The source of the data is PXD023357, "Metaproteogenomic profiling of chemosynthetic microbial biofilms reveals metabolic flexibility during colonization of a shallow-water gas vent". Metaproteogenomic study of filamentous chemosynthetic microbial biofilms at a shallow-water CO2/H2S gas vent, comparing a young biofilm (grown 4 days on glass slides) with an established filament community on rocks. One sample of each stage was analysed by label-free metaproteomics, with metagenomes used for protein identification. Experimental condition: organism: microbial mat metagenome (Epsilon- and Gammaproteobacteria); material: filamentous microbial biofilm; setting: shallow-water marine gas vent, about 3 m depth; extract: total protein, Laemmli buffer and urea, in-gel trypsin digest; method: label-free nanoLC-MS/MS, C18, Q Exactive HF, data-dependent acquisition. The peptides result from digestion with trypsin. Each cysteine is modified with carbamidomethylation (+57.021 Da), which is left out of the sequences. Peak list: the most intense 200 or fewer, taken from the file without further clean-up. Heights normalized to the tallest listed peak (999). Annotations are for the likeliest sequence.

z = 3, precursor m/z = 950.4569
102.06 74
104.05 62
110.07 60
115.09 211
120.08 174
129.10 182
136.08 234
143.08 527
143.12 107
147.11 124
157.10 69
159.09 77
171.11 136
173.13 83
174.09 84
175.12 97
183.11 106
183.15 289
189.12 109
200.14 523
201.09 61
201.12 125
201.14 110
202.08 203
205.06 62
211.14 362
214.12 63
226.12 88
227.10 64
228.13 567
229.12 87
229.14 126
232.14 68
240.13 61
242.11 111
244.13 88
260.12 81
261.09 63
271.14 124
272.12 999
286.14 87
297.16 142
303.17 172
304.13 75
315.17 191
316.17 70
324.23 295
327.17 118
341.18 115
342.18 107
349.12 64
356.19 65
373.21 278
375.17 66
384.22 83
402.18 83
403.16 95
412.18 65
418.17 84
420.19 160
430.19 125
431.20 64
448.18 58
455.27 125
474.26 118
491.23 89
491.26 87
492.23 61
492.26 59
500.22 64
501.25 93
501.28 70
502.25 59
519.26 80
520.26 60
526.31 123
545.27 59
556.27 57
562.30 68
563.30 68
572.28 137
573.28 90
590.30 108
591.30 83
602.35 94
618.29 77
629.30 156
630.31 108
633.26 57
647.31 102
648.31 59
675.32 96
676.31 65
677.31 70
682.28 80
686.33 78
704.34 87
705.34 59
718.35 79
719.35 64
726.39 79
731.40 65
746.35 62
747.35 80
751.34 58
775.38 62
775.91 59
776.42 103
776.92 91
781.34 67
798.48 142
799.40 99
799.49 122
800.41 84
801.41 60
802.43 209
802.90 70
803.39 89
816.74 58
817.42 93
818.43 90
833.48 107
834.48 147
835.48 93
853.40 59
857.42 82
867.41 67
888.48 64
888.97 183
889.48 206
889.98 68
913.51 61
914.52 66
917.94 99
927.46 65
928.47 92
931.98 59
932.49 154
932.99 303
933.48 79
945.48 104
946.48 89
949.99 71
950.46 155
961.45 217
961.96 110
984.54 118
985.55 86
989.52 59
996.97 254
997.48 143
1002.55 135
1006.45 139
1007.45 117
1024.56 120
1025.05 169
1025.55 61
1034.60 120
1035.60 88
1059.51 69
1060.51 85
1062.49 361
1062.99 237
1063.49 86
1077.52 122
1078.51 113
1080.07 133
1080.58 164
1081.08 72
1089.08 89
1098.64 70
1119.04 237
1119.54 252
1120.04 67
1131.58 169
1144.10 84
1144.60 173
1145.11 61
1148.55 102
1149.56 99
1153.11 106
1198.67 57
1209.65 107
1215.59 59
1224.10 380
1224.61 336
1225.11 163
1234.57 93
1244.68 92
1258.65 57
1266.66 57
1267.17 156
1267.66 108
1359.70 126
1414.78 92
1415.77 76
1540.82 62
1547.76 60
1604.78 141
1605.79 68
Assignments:
147.11 y1 +K
373.21 y3 +PE
474.26 y4 +T
602.35 y5 +K
731.40 y6 +E
802.43 y7 +A
1002.55 y9 +TV
1131.58 y10 +E
1244.68 y11 +I
1359.70 y12 +D
1547.76 y14 +GM
1604.78 y15 +G
802.90 y15^2
867.41 y16^2 +E
917.94 y17^2 +T
961.45 y18^2 +S
996.97 y19^2 +A
1062.49 y20^2 +M
1119.04 y21^2 +I
1224.10 y23^2 +PI
143.08 b2 +AA
272.12 b3 +E
403.16 b4 +M
500.22 b5 +P
726.39 b7 +II
857.42 b8 +M
928.47 b9 +A
129.10 y1-H2O
229.12 y4-NH3^2
984.54 y9-H2O
1215.59 y23-NH3^2
115.09 a2
244.13 a3
950.46 parent^3
242.11 internal-AST-H2O
260.12 internal-AST
316.17 internal-IMA
324.23 internal-PII
342.18 internal-MPI
455.27 internal-MPII
526.31 internal-PIIMA
102.06 imm. E
104.05 imm. M
803.39 y15^2 iso1
961.96 y18^2 iso1
985.55 y9-H2O iso1
997.48 y19^2 iso1
1062.99 y20^2 iso1
1063.49 y20^2 iso2
1119.54 y21^2 iso1
1120.04 y21^2 iso2
1224.61 y23^2 iso1
1225.11 y23^2 iso2
1605.79 y15 iso1
Likeliest peptide: AAEMPIIMASTEGGMDIETVAEKTPEK
Confidence: near certain, 99%
Competing matches: none in contention
Chemical formula: C120H201N29O44S3
Monoisotopic mass: 2848.3544 Da
Precursor error: -2.0 ppm
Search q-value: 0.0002
Residues the ladder does not order: G14-M15, T19-V20, P25-E26